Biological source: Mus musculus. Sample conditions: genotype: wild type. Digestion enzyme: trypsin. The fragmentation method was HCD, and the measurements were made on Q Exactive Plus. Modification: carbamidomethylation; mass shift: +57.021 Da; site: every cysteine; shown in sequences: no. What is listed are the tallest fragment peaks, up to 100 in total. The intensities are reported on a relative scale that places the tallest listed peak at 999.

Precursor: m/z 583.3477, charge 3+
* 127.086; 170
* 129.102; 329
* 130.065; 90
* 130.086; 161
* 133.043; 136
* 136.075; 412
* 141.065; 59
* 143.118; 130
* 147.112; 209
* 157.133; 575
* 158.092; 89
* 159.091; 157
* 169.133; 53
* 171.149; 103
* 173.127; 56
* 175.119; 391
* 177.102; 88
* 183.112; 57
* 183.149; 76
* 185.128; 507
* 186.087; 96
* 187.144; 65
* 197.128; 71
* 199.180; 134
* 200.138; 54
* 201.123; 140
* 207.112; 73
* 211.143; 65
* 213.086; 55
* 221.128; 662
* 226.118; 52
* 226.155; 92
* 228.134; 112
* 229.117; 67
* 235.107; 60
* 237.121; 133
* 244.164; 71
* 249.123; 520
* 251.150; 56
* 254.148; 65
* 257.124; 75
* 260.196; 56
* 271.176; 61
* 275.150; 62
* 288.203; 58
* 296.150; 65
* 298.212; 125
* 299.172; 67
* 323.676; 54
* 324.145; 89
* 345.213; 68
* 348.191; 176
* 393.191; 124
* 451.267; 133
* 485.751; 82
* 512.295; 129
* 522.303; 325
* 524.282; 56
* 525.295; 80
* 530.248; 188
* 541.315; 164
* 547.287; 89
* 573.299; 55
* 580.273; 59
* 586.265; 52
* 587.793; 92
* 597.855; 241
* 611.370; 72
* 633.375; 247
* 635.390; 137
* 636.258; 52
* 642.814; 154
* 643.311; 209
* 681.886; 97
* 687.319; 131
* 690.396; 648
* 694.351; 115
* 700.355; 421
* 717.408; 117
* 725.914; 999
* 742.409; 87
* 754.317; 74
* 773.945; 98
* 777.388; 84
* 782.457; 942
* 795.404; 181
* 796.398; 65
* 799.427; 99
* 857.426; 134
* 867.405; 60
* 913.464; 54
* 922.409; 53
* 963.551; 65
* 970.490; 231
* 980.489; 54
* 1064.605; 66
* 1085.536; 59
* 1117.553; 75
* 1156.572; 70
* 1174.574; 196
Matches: {"ALLANALTSALRLHQR": "highly likely"}
Elemental formula: C76H134N26O21 | Mass error: -0.2 ppm | Share of listed intensity explained: 34% | Protein's organism: Mus musculus | Stretches of unproven order: A1-L2, T8-Q15
Marked peaks: {"157.133": "a2", "158.092": "y1-NH3", "175.119": "y1", "185.128": "b2", "257.124": "int. ANA", "298.212": "b3", "299.172": "int. LAN", "541.315": "y9++", "597.855": "y10++", "633.375": "y11++", "681.886": "y12-NH3++", "690.396": "y12++", "725.914": "y13++", "773.945": "y14-NH3++", "782.457": "y14++", "963.551": "y8-NH3"}